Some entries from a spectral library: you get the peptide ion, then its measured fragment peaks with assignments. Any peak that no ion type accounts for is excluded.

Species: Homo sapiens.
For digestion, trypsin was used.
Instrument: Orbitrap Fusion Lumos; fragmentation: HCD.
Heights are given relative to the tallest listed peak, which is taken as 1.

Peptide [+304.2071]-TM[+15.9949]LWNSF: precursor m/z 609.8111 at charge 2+
120.081 <0.11> [imm(F)]
159.092 <0.84> [imm(W)]
166.086 <0.20> [y1]
174.087 <0.10> [internal-NS-CO]
184.072 <0.02> [internal-NS-H2O]
202.082 <0.16> [internal-NS]
235.108 <0.08> [y2-H2O]
253.118 <0.24> [y2]
272.176 <0.02> [internal-LW-CO]
300.171 <0.03> [internal-LW]
301.130 <0.07> [internal-WN]
305.215 <0.03> [intact tag]
349.151 <0.09> [y3-H2O]
350.135 <0.08> [y3-NH3]
367.162 <0.01> [y3]
378.268 <0.01> [a1]
388.161 <0.02> [internal-WNS]
406.263 <0.17> [b1]
489.300 <0.15> [b2-CH4SO]
535.287 <0.06> [b2-H2O]
553.298 <0.70> [b2]
602.384 <0.28> [b3-CH4SO]
638.387 <0.31> [a3]
666.382 <1.00> [b3]
788.463 <0.10> [b4-CH4SO]
824.466 <0.12> [a4]
852.461 <0.15> [b4]
902.506 <0.10> [b5-CH4SO]
938.511 <0.01> [a5]
966.504 <0.07> [b5]
Match confidence: 99%